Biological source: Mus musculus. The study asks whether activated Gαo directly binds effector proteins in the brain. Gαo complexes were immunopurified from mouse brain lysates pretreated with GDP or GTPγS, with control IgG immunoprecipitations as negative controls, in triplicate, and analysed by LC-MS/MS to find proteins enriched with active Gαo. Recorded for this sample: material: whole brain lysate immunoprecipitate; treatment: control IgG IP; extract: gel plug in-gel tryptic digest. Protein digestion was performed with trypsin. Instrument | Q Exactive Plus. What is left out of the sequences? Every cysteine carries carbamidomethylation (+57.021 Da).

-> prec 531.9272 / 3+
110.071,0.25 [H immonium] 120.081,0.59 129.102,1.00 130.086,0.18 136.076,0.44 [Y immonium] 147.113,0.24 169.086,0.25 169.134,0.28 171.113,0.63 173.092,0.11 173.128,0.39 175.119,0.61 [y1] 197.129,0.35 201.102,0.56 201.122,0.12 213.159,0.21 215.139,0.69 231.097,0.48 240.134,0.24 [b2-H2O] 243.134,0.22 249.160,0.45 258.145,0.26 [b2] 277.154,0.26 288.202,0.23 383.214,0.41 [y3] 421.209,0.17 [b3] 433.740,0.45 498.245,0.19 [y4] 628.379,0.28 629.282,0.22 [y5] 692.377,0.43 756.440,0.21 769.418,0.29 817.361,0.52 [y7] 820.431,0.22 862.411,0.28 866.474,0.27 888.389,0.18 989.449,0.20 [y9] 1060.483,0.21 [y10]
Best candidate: [+42.0106]-SKYLATASTMDHAR
ID confidence: 0.85
Molecular formula: C67H108N20O23S | Explained intensity: 27% | Cleavages seen: 9 of 13 | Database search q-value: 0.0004 | From protein: Myelin basic protein (Mbp, P04370) | Stretches of unproven order: S1-K2, T6-A7, S8-T9, H12-A13